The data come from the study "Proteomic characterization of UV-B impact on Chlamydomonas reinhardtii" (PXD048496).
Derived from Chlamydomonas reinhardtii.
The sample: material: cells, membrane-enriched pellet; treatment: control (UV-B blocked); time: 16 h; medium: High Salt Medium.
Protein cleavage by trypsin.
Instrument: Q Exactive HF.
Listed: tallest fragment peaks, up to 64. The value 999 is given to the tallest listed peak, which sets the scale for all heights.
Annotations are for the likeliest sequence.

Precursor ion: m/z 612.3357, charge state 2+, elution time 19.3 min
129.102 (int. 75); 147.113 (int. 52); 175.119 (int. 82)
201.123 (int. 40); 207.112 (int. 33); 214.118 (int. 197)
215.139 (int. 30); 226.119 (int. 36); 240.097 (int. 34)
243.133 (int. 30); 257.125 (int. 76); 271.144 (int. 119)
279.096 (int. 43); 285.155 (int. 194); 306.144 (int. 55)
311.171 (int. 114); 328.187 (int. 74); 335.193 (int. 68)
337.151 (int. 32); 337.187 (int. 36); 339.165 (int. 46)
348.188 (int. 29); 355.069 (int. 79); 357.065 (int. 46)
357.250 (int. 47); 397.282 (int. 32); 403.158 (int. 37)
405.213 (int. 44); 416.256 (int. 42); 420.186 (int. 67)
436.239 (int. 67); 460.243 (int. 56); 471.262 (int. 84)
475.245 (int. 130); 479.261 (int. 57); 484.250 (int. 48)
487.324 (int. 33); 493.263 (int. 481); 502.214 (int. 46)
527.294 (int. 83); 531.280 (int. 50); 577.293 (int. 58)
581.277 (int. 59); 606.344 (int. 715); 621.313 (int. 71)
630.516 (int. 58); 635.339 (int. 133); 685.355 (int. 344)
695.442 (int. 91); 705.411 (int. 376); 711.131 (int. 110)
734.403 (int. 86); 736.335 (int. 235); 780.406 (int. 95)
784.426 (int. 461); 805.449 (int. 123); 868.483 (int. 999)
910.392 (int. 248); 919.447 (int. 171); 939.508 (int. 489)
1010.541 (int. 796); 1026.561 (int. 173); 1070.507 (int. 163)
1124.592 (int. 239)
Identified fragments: 147.113 [y1] | 335.193 [y3] | 436.239 [y4] | 493.263 [y5] | 606.344 [y6] | 705.411 [y7] | 868.483 [y8] | 939.508 [y9] | 1010.541 [y10] | 1124.592 [y11] | 214.118 [b2] | 285.155 [b3] | 129.102 [y1-H2O] | 475.245 [y5-H2O] | 339.165 [b4-NH3] | 257.125 [internal-NAA] | 306.144 [internal-AAY] | 405.213 [internal-AAYV] | 420.186 [internal-NAAY]
Candidate peptides:
#1 VNAAYVIGTSTK (0.99)
PTMs: none; Precursor error: +0.9 ppm; Explained intensity: 55%; Cleavages seen: 10 of 11; Protein: Uncharacterized protein (CHLRE_01g011000v5, A8HP90); Protein positions: 126-137; Order taken from the database: S10-T11